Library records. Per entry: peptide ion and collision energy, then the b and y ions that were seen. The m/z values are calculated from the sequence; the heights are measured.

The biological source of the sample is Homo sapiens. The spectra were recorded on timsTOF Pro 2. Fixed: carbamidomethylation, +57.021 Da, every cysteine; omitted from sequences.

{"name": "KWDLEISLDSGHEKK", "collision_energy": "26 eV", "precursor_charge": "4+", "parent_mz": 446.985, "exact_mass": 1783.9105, "msms": {"275.21": [206, "y2"], "315.18": [115, "b2"], "343.19": [235, "y6++"], "400.70": [724, "y7++"], "404.25": [200, "y3"], "430.21": [333, "b3"], "457.24": [350, "y8++"], "500.76": [702, "y9++"], "541.31": [313, "y4"], "543.29": [804, "b4"], "557.30": [126, "y10++"], "598.33": [278, "y5"], "672.34": [621, "b5"], "685.36": [737, "y6"], "785.42": [195, "b6"], "800.39": [1000, "y7"], "872.45": [47, "b7"], "913.47": [208, "y8"], "1000.51": [284, "y9"]}}

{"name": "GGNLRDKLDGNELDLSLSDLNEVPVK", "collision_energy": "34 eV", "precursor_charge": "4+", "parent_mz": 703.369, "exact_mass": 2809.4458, "msms": {"342.18": [198, "b4"], "343.23": [958, "y3"], "399.74": [413, "y7++"], "442.30": [678, "y4"], "485.26": [347, "b9++"], "498.28": [326, "b5"], "513.77": [186, "b10++"], "557.31": [314, "y10++"], "570.79": [740, "b11++"], "571.34": [273, "y5"], "613.31": [50, "b6"], "635.31": [1000, "b12++"], "685.39": [401, "y6"], "691.85": [711, "b13++"], "741.40": [302, "b7"], "749.37": [624, "b14++"], "798.47": [442, "y7"], "805.91": [455, "b15++"], "835.95": [368, "y15++"], "849.43": [533, "b16++"], "854.48": [269, "b8"], "892.97": [343, "y16++"], "905.97": [421, "b17++"], "913.50": [227, "y8"], "949.48": [252, "b18++"], "969.51": [273, "b9"], "1000.53": [355, "y9"], "1007.00": [723, "b19++"], "1026.53": [438, "b10"], "1063.54": [442, "b20++"], "1113.61": [83, "y10"], "1120.56": [215, "b21++"], "1140.58": [78, "b11"], "1185.08": [277, "b22++"], "1200.65": [256, "y11"], "1234.62": [169, "b23++"], "1269.62": [161, "b12"], "1382.70": [87, "b13"]}}

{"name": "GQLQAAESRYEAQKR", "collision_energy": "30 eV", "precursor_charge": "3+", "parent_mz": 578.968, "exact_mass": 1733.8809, "msms": {"502.31": [288, "y4"], "519.28": [220, "y8++"], "583.80": [174, "y9++"], "619.32": [788, "y10++"], "631.35": [162, "y5"], "654.84": [808, "y11++"], "698.35": [96, "b7"], "718.87": [1000, "y12++"], "775.41": [472, "y13++"], "780.89": [202, "b14++"], "794.42": [81, "y6"], "1037.55": [56, "y8"]}}

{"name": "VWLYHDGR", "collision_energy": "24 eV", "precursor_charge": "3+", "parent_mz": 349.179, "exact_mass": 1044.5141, "msms": {"232.14": [388, "y2"], "347.17": [173, "y3"], "484.23": [971, "y4"], "647.29": [1000, "y5"], "760.37": [568, "y6"]}}

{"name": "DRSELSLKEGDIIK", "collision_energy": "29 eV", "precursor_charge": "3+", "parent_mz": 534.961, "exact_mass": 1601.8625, "msms": {"488.21": [527, "b4"], "529.78": [809, "b9++"], "545.33": [534, "y5"], "601.29": [466, "b5"], "615.80": [198, "b11++"], "672.34": [947, "b12++"], "674.37": [344, "y6"], "688.33": [1000, "b6"], "744.43": [168, "y13++"], "801.41": [534, "b7"], "802.47": [69, "y7"], "929.51": [443, "b8"], "1230.60": [344, "b11"]}}

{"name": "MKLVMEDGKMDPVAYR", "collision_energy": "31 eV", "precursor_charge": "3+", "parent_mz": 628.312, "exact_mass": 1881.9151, "msms": {"409.22": [423, "y3"], "472.30": [423, "b4"], "508.29": [644, "y4"], "605.34": [923, "y5"], "706.32": [885, "y12++"], "720.37": [404, "y6"], "755.86": [1000, "y13++"], "812.40": [606, "y14++"], "851.41": [567, "y7"], "876.44": [875, "y15++"], "979.50": [327, "y8"], "1032.52": [577, "b9"]}}

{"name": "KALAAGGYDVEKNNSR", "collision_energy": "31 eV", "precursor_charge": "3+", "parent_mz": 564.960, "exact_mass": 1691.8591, "msms": {"313.22": [631, "b3"], "374.19": [756, "y6++"], "376.19": [329, "y3"], "423.73": [493, "y7++"], "424.22": [506, "b9++"], "455.30": [506, "b5"], "481.24": [480, "y8++"], "490.24": [645, "y4"], "562.77": [415, "y9++"], "569.34": [335, "b7"], "591.28": [612, "y10++"], "618.33": [625, "y5"], "619.79": [619, "y11++"], "655.31": [1000, "y12++"], "690.83": [803, "y13++"], "747.37": [375, "y14++"], "747.37": [638, "y6"], "782.89": [270, "y15++"], "846.44": [270, "y7"], "847.43": [572, "b9"], "961.47": [263, "y8"], "1124.53": [243, "y9"], "1238.58": [158, "y11"], "1309.61": [763, "y12"], "1380.65": [368, "y13"]}}

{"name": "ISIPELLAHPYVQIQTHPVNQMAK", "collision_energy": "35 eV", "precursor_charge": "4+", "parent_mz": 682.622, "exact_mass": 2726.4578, "msms": {"201.12": [600, "b2"], "477.25": [463, "y4"], "513.26": [926, "y9++"], "747.40": [663, "y13++"], "787.41": [126, "y7"], "828.93": [610, "y14++"], "877.46": [663, "y15++"], "924.47": [1000, "y8"], "945.99": [989, "y16++"], "1025.52": [453, "y9"]}}

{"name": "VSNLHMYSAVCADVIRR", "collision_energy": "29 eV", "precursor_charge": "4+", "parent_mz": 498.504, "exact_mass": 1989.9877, "msms": {"444.30": [404, "y3"], "445.24": [477, "y7++"], "530.29": [378, "y9++"], "543.37": [554, "y4"], "551.29": [52, "b5"], "573.81": [1000, "y10++"], "655.34": [819, "y11++"], "658.40": [399, "y5"], "682.33": [218, "b6"], "720.86": [871, "y12++"], "729.44": [295, "y6"], "789.39": [726, "y13++"], "845.40": [673, "b7"], "845.93": [326, "y14++"], "889.47": [347, "y7"], "1003.47": [259, "b9"], "1146.60": [176, "y10"]}}

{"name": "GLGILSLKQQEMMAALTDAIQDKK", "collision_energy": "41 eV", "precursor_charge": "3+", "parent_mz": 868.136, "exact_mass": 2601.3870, "msms": {"228.13": [816, "b3"], "275.21": [569, "y2"], "341.22": [466, "b4"], "390.23": [500, "y3"], "454.30": [477, "b5"], "459.75": [604, "y8++"], "516.29": [517, "y9++"], "518.29": [328, "y4"], "541.33": [443, "b6"], "551.81": [1000, "y10++"], "584.34": [712, "b11++"], "631.38": [270, "y5"], "649.86": [454, "b12++"], "652.85": [391, "y12++"], "654.42": [52, "b7"], "702.41": [316, "y6"], "715.38": [408, "b13++"], "718.37": [293, "y13++"], "750.90": [287, "b14++"], "782.51": [322, "b8"], "786.42": [379, "b15++"], "817.44": [575, "y7"], "842.96": [362, "b16++"], "910.57": [207, "b9"], "918.49": [494, "y8"], "1031.54": [201, "y18++"], "1031.57": [563, "y9"], "1038.63": [339, "b10"], "1075.05": [270, "y19++"], "1102.61": [241, "y10"], "1131.60": [299, "y20++"], "1167.67": [816, "b11"], "1173.65": [316, "y11"], "1216.65": [333, "y22++"], "1298.71": [184, "b12"], "1304.69": [57, "y12"], "1429.75": [109, "b13"]}}

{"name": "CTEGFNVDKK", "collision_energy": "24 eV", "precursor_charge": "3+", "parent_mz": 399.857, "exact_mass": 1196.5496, "msms": {"262.09": [504, "b2"], "275.21": [1000, "y2"], "390.23": [487, "y3"], "391.13": [504, "b3"], "448.15": [795, "b4"], "489.30": [316, "y4"], "595.22": [761, "b5"], "603.35": [701, "y5"], "807.44": [453, "y7"]}}